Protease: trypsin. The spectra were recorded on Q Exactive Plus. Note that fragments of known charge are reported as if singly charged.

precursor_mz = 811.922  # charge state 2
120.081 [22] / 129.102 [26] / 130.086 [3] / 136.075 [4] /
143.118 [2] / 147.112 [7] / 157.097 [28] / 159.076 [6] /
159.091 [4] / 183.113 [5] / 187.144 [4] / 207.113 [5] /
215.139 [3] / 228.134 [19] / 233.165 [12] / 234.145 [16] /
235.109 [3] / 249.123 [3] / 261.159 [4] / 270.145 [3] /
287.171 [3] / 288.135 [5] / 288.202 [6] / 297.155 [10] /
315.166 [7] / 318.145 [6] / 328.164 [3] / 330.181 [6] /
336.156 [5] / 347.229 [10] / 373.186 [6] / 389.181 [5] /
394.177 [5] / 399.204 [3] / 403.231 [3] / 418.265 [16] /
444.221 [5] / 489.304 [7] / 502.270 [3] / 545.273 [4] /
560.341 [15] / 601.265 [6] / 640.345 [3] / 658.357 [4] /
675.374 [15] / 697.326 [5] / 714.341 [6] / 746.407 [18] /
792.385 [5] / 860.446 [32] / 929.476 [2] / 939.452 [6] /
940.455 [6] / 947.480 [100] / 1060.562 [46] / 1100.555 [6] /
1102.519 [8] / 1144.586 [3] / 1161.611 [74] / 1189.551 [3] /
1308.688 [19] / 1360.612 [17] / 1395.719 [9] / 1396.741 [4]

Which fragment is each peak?
120.081 is imm F, 129.102 is a2, 130.086 is y1-NH3, 147.112 is y1, 157.097 is b2, 159.076 is internal AS, 187.144 is internal TL-CO, 207.113 is internal SF-CO, 215.139 is internal TL, 228.134 is b3, 234.145 is y2, 235.109 is internal SF, 249.123 is internal FT, 287.171 is a4, 297.155 is b4-H2O, 315.166 is b4, 318.145 is internal SFT-H2O, 336.156 is internal SFT, 347.229 is y3, 418.265 is y4, 444.221 is b5-H2O, 489.304 is y5, 545.273 is b6-H2O, 560.341 is y6, 658.357 is b7-H2O, 675.374 is y7, 746.407 is y8, 860.446 is y9, 929.476 is y10-H2O, 947.480 is y10, 1060.562 is y11, 1144.586 is y12-NH3, 1161.611 is y12, 1308.688 is y13, 1395.719 is y14

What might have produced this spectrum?
- GVASFTLSNADAAALSK: 0.99

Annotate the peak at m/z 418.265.
m/z: 418.265 | Ion: y4 | Description: the last 4 residues (ALSK), charge 1+